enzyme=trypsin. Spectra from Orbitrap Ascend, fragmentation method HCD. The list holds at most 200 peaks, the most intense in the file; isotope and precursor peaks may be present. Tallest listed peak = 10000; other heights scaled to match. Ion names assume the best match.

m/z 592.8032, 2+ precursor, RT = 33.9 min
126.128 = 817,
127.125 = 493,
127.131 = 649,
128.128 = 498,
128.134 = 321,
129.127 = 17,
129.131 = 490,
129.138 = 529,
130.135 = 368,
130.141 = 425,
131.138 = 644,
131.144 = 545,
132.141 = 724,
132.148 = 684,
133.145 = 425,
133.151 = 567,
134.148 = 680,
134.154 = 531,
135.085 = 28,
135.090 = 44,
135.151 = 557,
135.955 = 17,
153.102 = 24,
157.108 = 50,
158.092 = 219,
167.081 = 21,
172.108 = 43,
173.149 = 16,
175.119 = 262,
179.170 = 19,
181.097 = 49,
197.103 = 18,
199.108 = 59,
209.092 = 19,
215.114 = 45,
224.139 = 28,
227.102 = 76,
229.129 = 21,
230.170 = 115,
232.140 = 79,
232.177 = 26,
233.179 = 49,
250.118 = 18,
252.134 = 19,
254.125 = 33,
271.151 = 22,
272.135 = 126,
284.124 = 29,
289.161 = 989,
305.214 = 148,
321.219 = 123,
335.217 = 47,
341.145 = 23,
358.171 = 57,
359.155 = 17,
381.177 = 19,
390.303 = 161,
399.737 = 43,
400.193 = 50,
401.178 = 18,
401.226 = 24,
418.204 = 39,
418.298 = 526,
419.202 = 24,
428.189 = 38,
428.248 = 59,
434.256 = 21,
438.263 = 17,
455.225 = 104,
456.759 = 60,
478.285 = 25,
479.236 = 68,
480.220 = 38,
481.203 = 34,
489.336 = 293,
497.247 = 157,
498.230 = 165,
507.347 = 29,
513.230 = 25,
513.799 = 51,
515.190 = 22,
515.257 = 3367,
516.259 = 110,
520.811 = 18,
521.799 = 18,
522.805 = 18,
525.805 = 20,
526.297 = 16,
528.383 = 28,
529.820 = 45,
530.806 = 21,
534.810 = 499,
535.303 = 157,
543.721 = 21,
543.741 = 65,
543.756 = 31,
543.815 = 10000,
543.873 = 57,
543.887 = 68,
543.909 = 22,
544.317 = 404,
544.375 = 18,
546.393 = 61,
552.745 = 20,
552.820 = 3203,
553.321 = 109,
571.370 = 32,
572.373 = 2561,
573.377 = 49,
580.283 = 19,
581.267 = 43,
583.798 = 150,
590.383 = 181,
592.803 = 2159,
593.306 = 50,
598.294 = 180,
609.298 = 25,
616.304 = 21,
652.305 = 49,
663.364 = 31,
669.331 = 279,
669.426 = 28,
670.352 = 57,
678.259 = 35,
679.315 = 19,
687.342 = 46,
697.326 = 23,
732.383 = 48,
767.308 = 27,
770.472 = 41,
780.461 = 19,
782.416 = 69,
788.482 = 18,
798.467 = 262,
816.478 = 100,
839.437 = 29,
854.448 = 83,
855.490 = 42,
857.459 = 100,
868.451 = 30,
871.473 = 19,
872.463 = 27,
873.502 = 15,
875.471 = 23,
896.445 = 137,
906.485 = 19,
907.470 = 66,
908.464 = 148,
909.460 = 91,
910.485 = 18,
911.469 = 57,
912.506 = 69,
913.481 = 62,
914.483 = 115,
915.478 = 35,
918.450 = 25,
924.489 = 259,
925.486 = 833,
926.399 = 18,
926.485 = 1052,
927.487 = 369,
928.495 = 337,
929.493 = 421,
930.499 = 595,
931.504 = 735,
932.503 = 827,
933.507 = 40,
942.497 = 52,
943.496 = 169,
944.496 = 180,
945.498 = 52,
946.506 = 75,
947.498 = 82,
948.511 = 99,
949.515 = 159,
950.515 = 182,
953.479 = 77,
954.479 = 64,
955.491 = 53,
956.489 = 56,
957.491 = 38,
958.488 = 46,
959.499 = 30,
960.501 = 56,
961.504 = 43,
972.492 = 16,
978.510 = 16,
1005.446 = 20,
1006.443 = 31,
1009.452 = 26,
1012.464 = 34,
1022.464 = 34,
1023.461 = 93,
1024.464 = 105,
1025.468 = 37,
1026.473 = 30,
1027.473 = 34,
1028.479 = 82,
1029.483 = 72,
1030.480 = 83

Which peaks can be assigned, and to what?
175.12 y1 +R, 232.14 y2 +G, 289.16 y3 +G, 418.20 y4 +E, 515.26 y5 +P, 767.31 y7 +AT(ph), 418.30 b1 +(tmtpro)-L, 489.34 b2 +A, 670.35 b3 +T(ph), 896.45 b5 +PE, 157.11 y1-H2O, 158.09 y1-NH3, 215.11 y2-NH3, 271.15 y3-H2O, 272.14 y3-NH3, 400.19 y4-H2O, 401.18 y4-NH3, 497.25 y5-H2O, 498.23 y5-NH3, 598.29 y6-H3PO4, 678.26 y6-H2O, 669.33 y7-H3PO4, 572.37 b3-H3PO4, 669.43 b4-H3PO4, 798.47 b5-H3PO4, 855.49 b6-H3PO4, 912.51 b7-H3PO4, 390.30 a1, 868.45 a5, 543.82 parent-H3PO4(2+), 583.80 parent-H2O(2+), 592.80 parent(2+), 199.11 internal-PE-CO, 209.09 internal-PE-H2O, 227.10 internal-PE, 284.12 internal-PEG, 341.15 internal-PEGG, 305.21 whole tag, 126.13 tag reporter, 127.13 tag reporter, 127.13 tag reporter, 128.13 tag reporter, 128.13 tag reporter, 129.13 tag reporter, 129.13 tag reporter, 129.14 tag reporter, 130.14 tag reporter, 130.14 tag reporter, 131.14 tag reporter, 131.14 tag reporter, 132.14 tag reporter, 132.15 tag reporter, 133.15 tag reporter, 133.15 tag reporter, 134.15 tag reporter, 134.15 tag reporter, 135.15 tag reporter, 516.26 y5 13C, 573.38 b3-H3PO4 13C, 593.31 parent(2+) 13C

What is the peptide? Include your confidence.
(tmtpro)-LAT(ph)PEGGR
Confidence in the match: very strong